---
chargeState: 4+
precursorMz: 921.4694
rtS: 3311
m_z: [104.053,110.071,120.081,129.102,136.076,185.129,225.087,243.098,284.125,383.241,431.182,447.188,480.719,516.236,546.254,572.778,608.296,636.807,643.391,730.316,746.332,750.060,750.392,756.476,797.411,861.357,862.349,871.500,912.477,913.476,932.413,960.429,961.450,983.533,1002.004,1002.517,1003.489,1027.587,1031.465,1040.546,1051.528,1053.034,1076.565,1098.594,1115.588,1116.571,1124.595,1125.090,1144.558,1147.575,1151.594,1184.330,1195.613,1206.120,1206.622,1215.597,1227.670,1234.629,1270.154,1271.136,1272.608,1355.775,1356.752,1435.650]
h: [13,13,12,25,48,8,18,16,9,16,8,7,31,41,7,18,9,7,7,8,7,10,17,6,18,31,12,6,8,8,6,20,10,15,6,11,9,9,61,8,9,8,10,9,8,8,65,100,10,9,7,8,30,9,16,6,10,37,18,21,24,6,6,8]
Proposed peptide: ETRPDMMVALAGYPADYVEAFKEAGVDIFIHVK
Confidence in the match: 90%
Modifications: none
Molecular formula: C168H256N40O49S2
Precursor mass error: +7.4 ppm
Intensity explained: 75%
Bond coverage: 17 of 32
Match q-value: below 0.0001
Residues whose order the peaks leave open: E1-T2, R3-M6, P14-A15, D16-F21, E23-A24, G25-V26, F29-I30, H31-K33
Peak identities: 383.241 (y3) | 643.391 (y5) | 756.476 (y6) | 871.500 (y7) | 1027.587 (y9) | 1227.670 (y11) | 1355.775 (y12) | 1040.546 (y18++) | 1124.595 (y20++) | 750.060 (y20+++) | 1206.120 (y21++) | 1234.629 (y22++) | 1270.154 (y23++) | 1151.594 (y31+++) | 730.316 (b6) | 861.357 (b7) | 431.182 (b7++) | 960.429 (b8) | 480.719 (b8++) | 1031.465 (b9) | 516.236 (b9++) | 1144.558 (b10) | 572.778 (b10++) | 1215.597 (b11) | 608.296 (b11++) | 1272.608 (b12) | 636.807 (b12++) | 1435.650 (b13) | 129.102 (y1-H2O) | 1115.588 (y20-H2O++) | 932.413 (b17-H2O++) | 185.129 (AL internal) | 284.125 (PAD internal) | 447.188 (YPAD internal) | 546.254 (PADYV internal) | 104.053 (immonium M) | 110.071 (immonium H) | 120.081 (immonium F) | 136.076 (immonium Y) | 750.392 (y20+++ isotope) | 1125.090 (y20++ isotope) | 1206.622 (y21++ isotope)

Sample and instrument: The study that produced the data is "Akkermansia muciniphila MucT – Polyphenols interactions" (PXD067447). Taxon: Akkermansia muciniphila ATCC BAA-835. Sample conditions: strain: MucT (ATCC BAA-835); material: cells; medium: basal medium; treatment: vehicle control; time: 21 h. The enzyme used for digestion was trypsin. For these measurements the instrument was Orbitrap Exploris 480 and fragmentation was done by HCD.